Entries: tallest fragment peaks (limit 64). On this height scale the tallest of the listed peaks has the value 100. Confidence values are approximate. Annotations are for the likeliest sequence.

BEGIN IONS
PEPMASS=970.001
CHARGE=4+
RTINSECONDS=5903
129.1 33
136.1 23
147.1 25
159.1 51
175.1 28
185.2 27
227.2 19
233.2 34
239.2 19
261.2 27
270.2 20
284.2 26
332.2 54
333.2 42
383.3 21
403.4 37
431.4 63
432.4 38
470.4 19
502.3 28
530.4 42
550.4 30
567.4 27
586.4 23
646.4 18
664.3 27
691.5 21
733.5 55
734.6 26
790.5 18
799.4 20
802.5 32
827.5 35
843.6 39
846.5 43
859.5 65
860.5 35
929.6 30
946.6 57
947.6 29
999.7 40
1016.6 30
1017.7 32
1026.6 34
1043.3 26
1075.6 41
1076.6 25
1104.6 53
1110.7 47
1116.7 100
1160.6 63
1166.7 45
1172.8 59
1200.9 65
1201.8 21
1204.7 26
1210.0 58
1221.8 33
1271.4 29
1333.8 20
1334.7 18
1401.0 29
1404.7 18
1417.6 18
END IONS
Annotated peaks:
ion	m/z
y1 +K	147.1
y6	646.4
y7 +S	733.5
y8 +L	846.5
y10 +GL	1016.6
y12 +GS	1160.6
y16++	802.5
y20+++	691.5
y23++ +SGQ	1172.8
b2 +FL	261.2
b3 +A	332.2
b4 +V	431.4
b5 +V	530.4
b8 +PSL	827.5
y1-H2O	129.1
a2	233.2
a5	502.3
y28++ or y14	1417.6
y7 iso1	734.6
ID: FLAVVPSLTDSSESVSGQRPNTSVEQGSGLLSTLVGEK as its M+1 isotope
Estimated confidence: 70%
Next best: FLAVVPSLTDSSESVSGQR[Deamidated]PNTSVEQGSGLLSTLVGEK - 10%
Measured neutral mass: 3875.975 Da (M+1 peak)

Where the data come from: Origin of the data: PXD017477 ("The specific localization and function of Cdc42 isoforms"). Taxonomy: Homo sapiens. Sample conditions: strain: HEK; material: cell lysate; extract: GFP-Trap immunoprecipitation, on-bead trypsin/LysC digest; time: 2 days after transfection. The proteins had been digested by trypsin. Data were collected with HCD fragmentation on Orbitrap Fusion. Fragment m/z values are accurate only to about 0.5.